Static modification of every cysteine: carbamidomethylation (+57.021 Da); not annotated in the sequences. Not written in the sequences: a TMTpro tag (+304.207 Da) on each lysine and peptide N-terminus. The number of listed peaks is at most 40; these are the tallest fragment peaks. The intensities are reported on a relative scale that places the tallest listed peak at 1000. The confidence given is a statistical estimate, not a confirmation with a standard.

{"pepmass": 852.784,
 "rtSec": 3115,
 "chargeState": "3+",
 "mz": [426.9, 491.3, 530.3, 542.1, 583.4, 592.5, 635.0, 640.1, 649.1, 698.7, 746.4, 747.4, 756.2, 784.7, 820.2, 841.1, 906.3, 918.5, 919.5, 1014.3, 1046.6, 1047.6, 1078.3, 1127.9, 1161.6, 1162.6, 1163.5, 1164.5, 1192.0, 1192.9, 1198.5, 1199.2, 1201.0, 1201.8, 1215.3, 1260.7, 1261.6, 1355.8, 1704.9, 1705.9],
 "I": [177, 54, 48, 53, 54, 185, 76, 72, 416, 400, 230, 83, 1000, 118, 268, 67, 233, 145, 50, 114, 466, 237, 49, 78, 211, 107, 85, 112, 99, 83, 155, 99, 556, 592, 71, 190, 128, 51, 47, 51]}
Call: KDETTIVDGAGDSEQVAGR
P(correct): 0.99
Explained intensity: 73% | Protein match: Chaperonin GroEL (groL, A0A5P2AT64) | Species: Streptomyces venezuelae | Order not shown by the fragments: K1-D2, G11-D12, S13-E14, A17-G18
Ions assigned:
- y5+, 530.3
- y7+, 746.4
- y9+, 918.5
- y11+, 1046.6
- y12+, 1161.6
- y13+, 1260.7
- y17+, 1704.9
- b2++, 426.9
- b3++, 491.3
- b4++, 542.1
- b5++, 592.5
- b6++, 649.1
- b7++, 698.7
- b8++, 756.2
- b9++, 784.7
- b10++, 820.2
- b12++, 906.3
- b14++, 1014.3
- b15++, 1078.3
- b16++, 1127.9
- b18++, 1192.0
- y14-H2O+, 1355.8
- b5-H2O++, 583.4
- y7+ 13C, 747.4
- y9+ 13C, 919.5
- y11+ 13C, 1047.6
- y12+ 13C, 1162.6
- y13+ 13C, 1261.6
- y17+ 13C, 1705.9

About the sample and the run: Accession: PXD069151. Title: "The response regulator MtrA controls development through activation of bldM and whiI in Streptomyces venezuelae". Derived from Streptomyces venezuelae. Sample conditions: strain: NRRL B-65442; material: mycelium from agar colonies; time: 5 days; mixed channels: wild type and mtrA deletion, each on MYM agar and R2YE agar; genome: NZ_CP018074.1. Digestion protease: trypsin. These are CID spectra acquired on Orbitrap Eclipse. Fragment m/z values are accurate only to about 0.5.